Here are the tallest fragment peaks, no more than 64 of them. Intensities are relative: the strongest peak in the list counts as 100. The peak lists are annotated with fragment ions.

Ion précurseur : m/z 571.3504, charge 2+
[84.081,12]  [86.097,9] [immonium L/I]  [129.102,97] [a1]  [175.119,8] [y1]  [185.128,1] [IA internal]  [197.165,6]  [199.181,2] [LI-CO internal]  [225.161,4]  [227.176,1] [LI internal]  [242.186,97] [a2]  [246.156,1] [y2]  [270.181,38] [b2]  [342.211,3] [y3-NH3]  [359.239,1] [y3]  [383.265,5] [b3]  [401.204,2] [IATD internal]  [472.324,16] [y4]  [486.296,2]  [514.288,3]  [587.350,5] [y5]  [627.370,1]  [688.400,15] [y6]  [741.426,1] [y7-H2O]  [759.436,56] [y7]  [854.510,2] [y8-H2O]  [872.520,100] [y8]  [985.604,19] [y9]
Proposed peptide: [Carbamidomethyl]-VLIATDLLAR [0.85]
Monoisotopic mass: 1140.6867 Da | Share of listed intensity explained: 94% | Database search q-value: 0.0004 | Source protein: ATP-dependent RNA helicase eIF4A (BJF96_g2161, A0A2J8CBQ1) | Residues: 316-325 | Stretches of unproven order: none

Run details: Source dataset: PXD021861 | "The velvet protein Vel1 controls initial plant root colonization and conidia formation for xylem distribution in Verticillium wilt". Biological source: Verticillium dahliae JR2. Mycelium grown 72 h in potato dextrose medium; lysate GFP-Trap pull-down, glycine elution, chloroform-methanol precipitation, RapiGest, trypsin digestion, StageTip cleanup; nanoLC on PepMap C18 50 cm column, Q Exactive HF, HCD, label-free quantification. Sample conditions: strain: JR2; material: mycelium; medium: potato dextrose medium; time: 72 h growth; extract: GFP-Trap affinity pull-down. Digestion: trypsin. Acquisition was done on Q Exactive HF. Charge deconvolution was applied to those fragments whose charge was readable.